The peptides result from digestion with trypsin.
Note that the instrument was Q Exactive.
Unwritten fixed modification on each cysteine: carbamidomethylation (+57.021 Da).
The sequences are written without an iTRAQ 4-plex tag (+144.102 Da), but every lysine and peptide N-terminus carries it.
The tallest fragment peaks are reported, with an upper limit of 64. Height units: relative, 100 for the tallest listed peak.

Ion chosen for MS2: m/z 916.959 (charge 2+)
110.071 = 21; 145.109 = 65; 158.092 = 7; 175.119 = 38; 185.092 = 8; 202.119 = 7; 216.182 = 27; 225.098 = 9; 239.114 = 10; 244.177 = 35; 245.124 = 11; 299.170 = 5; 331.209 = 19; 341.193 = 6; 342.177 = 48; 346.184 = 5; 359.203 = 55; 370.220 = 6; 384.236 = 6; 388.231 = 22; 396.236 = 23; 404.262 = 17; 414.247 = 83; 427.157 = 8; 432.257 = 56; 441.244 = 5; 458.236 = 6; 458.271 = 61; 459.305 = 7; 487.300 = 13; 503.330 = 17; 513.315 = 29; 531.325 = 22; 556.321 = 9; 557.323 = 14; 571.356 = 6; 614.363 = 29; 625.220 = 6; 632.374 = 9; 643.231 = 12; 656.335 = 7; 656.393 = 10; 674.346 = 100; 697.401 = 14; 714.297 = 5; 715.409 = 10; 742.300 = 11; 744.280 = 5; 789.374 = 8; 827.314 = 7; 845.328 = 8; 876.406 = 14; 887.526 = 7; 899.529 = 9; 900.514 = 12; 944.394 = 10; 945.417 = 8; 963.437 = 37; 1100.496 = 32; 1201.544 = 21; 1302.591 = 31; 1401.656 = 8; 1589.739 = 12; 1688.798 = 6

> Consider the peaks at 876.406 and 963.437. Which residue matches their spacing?
The spacing of 87.031 matches serine (S), whose residue mass is 87.032.

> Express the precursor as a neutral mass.
The m/z less the proton mass (1.00728), all multiplied by 2, is 1831.903 Da.

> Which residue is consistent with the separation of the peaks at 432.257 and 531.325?
The difference is 99.068, which corresponds to valine (V), residue mass 99.068.

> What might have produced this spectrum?
VSTVTTHSSDSEVPSR
Reliability: 99%

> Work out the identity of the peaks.
110.071,imm H
145.109,whole tag
158.092,y1-NH3
175.119,y1
185.092,int(PS)
216.182,a1
225.098,int(HS)
239.114,int(TH)
244.177,b1
245.124,y2-NH3
331.209,b2
341.193,y3-H2O
342.177,y3-NH3
359.203,y3
404.262,a3
414.247,b3-H2O
427.157,int(HSSD)
432.257,b3
441.244,y4-NH3
458.271,y4
503.330,a4
513.315,b4-H2O
531.325,b4
614.363,b5-H2O
632.374,b5
656.335,y6-H2O
674.346,y6
715.409,b6-H2O
789.374,y7
876.406,y8
963.437,y9
1100.496,y10
1201.544,y11
1302.591,y12
1401.656,y13
1589.739,y15

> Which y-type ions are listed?
y1, y3, y4, y6, y7, y8, y9, y10, y11, y12, y13 and y15.